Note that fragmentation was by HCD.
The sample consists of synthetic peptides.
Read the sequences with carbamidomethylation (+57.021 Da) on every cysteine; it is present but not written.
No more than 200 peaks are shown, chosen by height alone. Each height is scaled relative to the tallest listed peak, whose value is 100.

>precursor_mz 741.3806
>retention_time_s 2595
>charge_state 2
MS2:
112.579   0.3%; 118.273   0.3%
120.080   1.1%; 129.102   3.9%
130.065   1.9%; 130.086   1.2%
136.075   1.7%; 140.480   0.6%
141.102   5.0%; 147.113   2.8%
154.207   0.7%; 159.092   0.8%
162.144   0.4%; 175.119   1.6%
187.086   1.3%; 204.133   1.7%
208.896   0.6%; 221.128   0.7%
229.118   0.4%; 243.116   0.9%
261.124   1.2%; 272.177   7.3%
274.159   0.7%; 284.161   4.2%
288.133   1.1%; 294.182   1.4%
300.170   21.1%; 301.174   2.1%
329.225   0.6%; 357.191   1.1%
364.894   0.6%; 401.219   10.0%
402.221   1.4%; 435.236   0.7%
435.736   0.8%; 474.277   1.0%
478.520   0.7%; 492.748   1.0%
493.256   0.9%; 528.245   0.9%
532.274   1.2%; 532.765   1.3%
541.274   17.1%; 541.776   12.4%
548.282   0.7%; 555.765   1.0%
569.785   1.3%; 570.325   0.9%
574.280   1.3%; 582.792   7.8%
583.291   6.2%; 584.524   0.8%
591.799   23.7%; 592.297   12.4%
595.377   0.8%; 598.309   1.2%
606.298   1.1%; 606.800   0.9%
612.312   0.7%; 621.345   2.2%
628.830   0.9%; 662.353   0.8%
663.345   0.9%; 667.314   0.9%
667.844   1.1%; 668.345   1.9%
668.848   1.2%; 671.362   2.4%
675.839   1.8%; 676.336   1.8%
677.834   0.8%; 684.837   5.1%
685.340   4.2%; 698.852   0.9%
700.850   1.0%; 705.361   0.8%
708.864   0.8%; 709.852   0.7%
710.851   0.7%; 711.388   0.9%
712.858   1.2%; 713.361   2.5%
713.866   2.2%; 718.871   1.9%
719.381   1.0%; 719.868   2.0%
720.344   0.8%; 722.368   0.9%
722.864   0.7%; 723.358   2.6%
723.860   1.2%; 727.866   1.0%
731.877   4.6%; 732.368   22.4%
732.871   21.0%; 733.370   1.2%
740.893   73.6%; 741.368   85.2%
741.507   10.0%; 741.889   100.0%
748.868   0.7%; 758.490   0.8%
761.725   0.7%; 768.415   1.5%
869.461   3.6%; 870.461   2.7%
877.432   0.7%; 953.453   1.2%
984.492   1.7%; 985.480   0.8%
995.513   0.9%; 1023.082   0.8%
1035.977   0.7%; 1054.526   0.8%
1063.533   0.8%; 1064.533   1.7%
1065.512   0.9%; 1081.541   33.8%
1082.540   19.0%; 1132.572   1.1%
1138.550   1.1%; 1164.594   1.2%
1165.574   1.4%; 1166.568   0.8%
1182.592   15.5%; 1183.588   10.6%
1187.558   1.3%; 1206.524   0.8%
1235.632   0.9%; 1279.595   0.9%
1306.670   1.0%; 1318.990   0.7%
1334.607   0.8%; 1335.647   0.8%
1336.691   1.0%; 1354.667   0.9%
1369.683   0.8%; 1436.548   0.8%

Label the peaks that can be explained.
147.113,y1 +K
204.133,y2 +G
474.277,y4 +RN
621.345,y5 +F
768.415,y6 +F
869.461,y7 +T
435.236,y7++
984.492,y8 +D
492.748,y8++
1081.541,y9 +P
541.274,y9++
1182.592,y10 +T
591.799,y10++
684.837,y11++ +W
300.170,b2 +IW
401.219,b3 +T
582.792,b9++
1335.647,b11 +NG
129.102,y1-H2O
130.086,y1-NH3
1063.533,y9-H2O
532.274,y9-H2O++
532.765,y9-NH3++
675.839,y11-H2O++
574.280,b9-NH3++
272.177,a2
732.368,prec-H2O++
288.133,int WT
120.080,F immonium
159.092,W immonium
301.174,b2 13C
402.221,b3 13C
541.776,y9++ 13C
583.291,b9++ 13C
592.297,y10++ 13C
676.336,y11-H2O++ 13C
685.340,y11++ 13C
732.871,prec-H2O++ 13C
733.370,prec-H2O++ 13C2
870.461,y7 13C
1082.540,y9 13C
1183.588,y10 13C

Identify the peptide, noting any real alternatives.
IWTPDTFFRNGK (near certain, 99%)